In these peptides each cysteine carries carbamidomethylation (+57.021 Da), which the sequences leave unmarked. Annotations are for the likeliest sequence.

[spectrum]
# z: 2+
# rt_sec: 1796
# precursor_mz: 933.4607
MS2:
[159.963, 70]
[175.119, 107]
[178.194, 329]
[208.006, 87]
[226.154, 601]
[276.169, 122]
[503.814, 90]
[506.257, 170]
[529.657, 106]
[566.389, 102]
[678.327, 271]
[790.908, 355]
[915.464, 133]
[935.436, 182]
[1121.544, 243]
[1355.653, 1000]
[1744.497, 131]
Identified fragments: 175.119 [y1+]; 276.169 [y2+]; 506.257 [y4+]; 935.436 [y8+]; 1121.544 [y10+]; 1355.653 [y12+]; 678.327 [y12++]; 790.908 [y14++]; 226.154 [int PK]
Plausible peptides:
  GPMPKPHSVSLNDTETR, probability 0.90
Modifications: none
Chemical formula: C78H128N24O27S
Precursor mass error: -1.8 ppm
Share of listed intensity explained: 74%
Cleavages seen: 7 of 16
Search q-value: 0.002
From protein: Vesicle-associated membrane protein-associated protein A (VAPA, Q9P0L0)
Protein positions: 157-173
Species: Homo sapiens
Neutral mass: 1864.907 Da
Peptide ends: one end was not made by the enzyme

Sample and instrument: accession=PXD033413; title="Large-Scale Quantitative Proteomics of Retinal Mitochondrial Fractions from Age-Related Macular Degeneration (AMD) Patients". The analysed material came from Homo sapiens. The sample: material: retinal pigment epithelium, organelle-enriched fraction; clinical group: no AMD (Minnesota Grading System stage 1). The protein sample was treated with trypsin for digestion. Mass spectrometer used: Orbitrap Fusion Lumos.